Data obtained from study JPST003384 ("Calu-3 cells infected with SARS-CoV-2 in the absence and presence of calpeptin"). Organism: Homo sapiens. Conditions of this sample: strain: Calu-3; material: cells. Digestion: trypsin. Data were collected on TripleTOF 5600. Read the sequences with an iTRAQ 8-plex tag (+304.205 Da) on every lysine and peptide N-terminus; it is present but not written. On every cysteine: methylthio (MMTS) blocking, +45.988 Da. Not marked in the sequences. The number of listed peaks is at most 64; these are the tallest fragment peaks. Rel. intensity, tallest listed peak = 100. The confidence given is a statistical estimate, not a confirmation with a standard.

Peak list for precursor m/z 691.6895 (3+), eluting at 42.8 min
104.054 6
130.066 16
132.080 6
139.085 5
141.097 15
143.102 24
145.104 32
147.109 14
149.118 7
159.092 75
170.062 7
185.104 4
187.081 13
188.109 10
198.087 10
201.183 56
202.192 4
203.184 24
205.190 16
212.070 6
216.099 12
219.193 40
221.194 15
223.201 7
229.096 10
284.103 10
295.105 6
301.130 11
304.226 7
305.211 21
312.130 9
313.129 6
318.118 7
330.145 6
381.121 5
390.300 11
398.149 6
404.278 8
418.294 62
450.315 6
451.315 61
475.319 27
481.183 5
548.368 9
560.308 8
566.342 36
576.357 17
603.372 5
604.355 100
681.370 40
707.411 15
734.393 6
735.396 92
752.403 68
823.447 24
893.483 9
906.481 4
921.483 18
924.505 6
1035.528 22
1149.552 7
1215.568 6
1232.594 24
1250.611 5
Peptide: LGEMWNNTAADDK - 0.99
Modifications: only the fixed ones
Calculated mass: 2072.0458 Da
Matched intensity: 63%
Bond coverage: 12 of 12
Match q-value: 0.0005
Neutral mass: 2072.047 Da
Ion assignments: 451.32 = y1 | 566.34 = y2 | 681.37 = y3 | 752.40 = y4 | 823.45 = y5 | 924.51 = y6 | 418.29 = b1 | 475.32 = b2 | 604.36 = b3 | 735.40 = b4 | 921.48 = b5 | 1035.53 = b6 | 1149.55 = b7 | 1250.61 = b8 | 734.39 = y4-H2O | 906.48 = y6-H2O | 1232.59 = b8-H2O | 390.30 = a1 | 576.36 = a3 | 893.48 = a5 | 198.09 = internal NT-H2O | 216.10 = internal NT | 301.13 = internal WN | 104.05 = immonium M | 159.09 = immonium W | 305.21 = intact tag